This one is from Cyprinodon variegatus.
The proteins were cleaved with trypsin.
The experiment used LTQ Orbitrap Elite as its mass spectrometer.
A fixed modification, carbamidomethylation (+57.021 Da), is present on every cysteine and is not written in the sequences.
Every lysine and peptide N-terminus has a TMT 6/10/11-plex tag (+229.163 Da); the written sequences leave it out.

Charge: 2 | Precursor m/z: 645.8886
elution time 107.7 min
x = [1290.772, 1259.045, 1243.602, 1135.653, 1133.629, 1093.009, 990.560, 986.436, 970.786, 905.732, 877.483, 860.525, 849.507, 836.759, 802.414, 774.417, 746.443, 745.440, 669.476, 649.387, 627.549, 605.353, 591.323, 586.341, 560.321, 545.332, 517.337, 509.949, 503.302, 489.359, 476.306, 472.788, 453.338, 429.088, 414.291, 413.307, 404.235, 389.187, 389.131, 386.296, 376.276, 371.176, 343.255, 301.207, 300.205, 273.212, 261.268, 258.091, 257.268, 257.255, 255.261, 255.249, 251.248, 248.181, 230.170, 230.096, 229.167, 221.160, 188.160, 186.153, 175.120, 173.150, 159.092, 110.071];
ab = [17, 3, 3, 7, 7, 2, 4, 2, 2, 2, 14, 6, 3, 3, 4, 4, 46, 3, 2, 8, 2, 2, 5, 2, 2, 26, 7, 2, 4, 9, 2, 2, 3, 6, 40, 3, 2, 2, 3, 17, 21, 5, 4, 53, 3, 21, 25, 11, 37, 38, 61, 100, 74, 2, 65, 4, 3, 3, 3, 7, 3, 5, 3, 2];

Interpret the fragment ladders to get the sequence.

The precursor ion (m/z 645.8886, charge 2+) has a neutral mass of 1289.763 Da.

y series, read from the C-terminus, starting from water plus a proton (19.018):
y1 376.276: +357.258 = K(+229.16)
y2 489.359: +113.083 = L/I
y3 649.387: +160.028 = C(+57.02)
y4 746.443: +97.056 = P
y5 877.483: +131.040 = M
y6 990.560: +113.077 = L/I
Step from the last y ion to MH+: 300.21 = A with the terminal +229.16

Stepping through the b ions from the N-terminus, beginning from a proton (1.007):
b1 301.207: +300.200 = A with the terminal +229.16
b2 414.291: +113.084 = L/I
b3 545.332: +131.041 = M
b5 802.414: +257.082 = a gap (could be C(+57.02) + P, or E + Q, in either order)
From the final b ion to the full peptide (MH+, water subtracted): 470.35 = a gap (could be K(+229.16) + L/I, in either order)

The peptide that matches is AIMPCIK, with a calculated mass of 1289.761 Da. Caveat: nothing in these steps tells L from I.

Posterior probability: 99%
Ions assigned: y1 +K 376.276; y2 +I 489.359; y3 +C 649.387; y4 +P 746.443; y5 +M 877.483; y6 +I 990.560; b1 +A 301.207; b2 +I 414.291; b3 +M 545.332; b5 +PC 802.414; a1 273.212; a2 386.296; a3 517.337; a5 774.417; p 1290.772; PCI internal 371.176; MPC internal 389.131; tag ion 230.170